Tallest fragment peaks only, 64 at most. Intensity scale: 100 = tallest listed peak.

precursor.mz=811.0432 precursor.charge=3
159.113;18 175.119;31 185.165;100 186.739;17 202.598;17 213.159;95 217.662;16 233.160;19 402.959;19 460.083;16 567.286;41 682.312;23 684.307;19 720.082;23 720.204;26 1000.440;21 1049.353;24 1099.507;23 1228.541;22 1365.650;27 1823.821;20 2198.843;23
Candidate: VLIFDDSFEHEVW[+3.9949]QDASSFR
Estimated confidence: low
Other contenders: none found
Ion assignments:
175.119	y1
185.165	a2
213.159	b2
567.286	y5
682.312	y6
1000.440	y8
1099.507	y9
1228.541	y10

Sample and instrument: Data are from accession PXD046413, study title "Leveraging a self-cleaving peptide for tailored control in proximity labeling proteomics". The sample material stems from Homo sapiens. The sample: material: cells; extract: streptavidin pull-down of biotinylated proteins. The proteins were cleaved with trypsin. Instrument of acquisition: Q Exactive HF. The software merged each recognised isotope cluster into one peak at charge 1.